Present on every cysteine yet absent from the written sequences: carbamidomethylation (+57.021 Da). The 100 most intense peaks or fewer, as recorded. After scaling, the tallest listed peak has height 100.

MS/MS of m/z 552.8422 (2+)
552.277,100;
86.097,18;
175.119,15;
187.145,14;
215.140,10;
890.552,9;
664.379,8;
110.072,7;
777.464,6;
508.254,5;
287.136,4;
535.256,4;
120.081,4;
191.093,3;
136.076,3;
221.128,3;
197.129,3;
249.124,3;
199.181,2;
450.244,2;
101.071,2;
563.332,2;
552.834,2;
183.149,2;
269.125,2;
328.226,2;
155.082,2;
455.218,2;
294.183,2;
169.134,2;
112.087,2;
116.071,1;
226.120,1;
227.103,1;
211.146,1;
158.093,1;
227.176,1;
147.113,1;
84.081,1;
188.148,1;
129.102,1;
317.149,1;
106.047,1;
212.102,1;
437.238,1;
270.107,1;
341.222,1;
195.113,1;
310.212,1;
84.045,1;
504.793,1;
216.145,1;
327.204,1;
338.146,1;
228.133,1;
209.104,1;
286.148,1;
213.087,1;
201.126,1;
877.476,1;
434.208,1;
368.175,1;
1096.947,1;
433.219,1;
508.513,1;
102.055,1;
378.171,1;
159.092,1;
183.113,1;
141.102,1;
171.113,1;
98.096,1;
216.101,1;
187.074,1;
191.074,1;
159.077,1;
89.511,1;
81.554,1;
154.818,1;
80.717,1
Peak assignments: 175.119 -> y1 +R, 450.244 -> y3 +FQ, 563.332 -> y4 +L, 664.379 -> y5 +T, 777.464 -> y6 +L, 890.552 -> y7 +L, 215.140 -> b2 +TL, 328.226 -> b3 +L, 158.093 -> y1-17, 433.219 -> y3-17, 197.129 -> b2-18, 310.212 -> b3-18, 187.145 -> a2, 199.181 -> internal LL-28, 227.176 -> internal LL, 84.045 -> imm(Q-17), 86.097 -> imm(L/I), 101.071 -> imm(Q), 112.087 -> imm(R-17), 120.081 -> imm(F), 188.148 -> a2 isotope, 216.145 -> b2 isotope
Best match: TLLLTLFQR (confident, 99%)
PTMs: none
Chemical formula: C52H89N13O13
Precursor mass error: -0.4 ppm
Explained intensity: 37%
Bonds covered: 6 of 8
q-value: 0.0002
From protein: DNA topoisomerase (ATP-hydrolyzing) (gyrB2, A0ABY3YWQ7)
Location: 568-576
Order taken from the database: T1-L2, F7-Q8

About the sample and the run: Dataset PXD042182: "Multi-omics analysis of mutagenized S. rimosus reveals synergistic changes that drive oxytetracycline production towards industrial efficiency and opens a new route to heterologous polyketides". In terms of species, the sample is from Streptomyces rimosus subsp. rimosus. Experimental condition: material: cells. Protein cleavage by trypsin. Instrument of acquisition: Q Exactive HF. Where isotope peaks gave a fragment's charge, it was converted to its singly charged m/z.